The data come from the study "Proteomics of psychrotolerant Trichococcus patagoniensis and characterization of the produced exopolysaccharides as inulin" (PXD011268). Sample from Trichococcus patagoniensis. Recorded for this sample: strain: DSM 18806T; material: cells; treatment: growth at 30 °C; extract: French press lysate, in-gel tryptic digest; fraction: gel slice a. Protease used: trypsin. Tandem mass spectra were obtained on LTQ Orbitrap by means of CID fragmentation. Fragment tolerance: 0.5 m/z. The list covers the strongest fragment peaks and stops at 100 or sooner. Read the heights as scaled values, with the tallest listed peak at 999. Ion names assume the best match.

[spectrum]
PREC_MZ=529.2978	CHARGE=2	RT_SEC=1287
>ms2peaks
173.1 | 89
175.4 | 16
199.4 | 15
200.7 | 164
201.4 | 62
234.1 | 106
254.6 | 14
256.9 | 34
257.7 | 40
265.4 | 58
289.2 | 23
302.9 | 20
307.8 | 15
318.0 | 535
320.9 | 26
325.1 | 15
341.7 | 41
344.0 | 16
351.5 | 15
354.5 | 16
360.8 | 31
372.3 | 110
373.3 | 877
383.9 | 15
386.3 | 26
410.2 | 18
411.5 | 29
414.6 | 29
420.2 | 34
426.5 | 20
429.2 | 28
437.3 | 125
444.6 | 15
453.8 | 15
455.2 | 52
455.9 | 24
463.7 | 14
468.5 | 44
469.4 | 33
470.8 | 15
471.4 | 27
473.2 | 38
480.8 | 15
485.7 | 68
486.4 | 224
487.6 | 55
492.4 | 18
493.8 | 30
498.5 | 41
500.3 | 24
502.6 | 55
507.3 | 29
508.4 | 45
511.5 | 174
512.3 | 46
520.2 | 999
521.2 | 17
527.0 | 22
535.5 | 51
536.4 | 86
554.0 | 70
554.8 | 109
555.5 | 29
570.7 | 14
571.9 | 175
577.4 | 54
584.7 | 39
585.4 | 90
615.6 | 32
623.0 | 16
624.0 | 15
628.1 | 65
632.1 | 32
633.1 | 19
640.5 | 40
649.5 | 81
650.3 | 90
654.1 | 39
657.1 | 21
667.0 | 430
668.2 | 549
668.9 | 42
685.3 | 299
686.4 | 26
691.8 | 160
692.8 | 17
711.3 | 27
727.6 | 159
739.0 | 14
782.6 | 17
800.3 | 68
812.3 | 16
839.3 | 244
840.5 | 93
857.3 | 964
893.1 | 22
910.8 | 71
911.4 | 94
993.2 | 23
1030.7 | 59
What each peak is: 373.3 = y3 +PEK | 486.4 = y4 +L | 585.4 = y5 +V | 800.3 = y7 +NT | 857.3 = y8 +G | 372.3 = b4 | 473.2 = b5 +T | 685.3 = b7 +VL | 911.4 = b9 +PE | 839.3 = y8-H2O | 455.2 = b5-H2O | 173.1 = a2 | 520.2 = p-H2O^2 | 487.6 = y4 M+1 | 840.5 = y8-H2O M+1
Best hit: SLGNTVLPEK - 99%
Mods: none; Formula: C46H80N12O16; Calculated monoisotopic mass: 1056.5815 Da; Intensity explained: 46%; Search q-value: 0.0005; Protein's organism: Trichococcus patagoniensis; Observed mass: 1056.581 Da; Residues the ladder does not order: S1-L2, P8-E9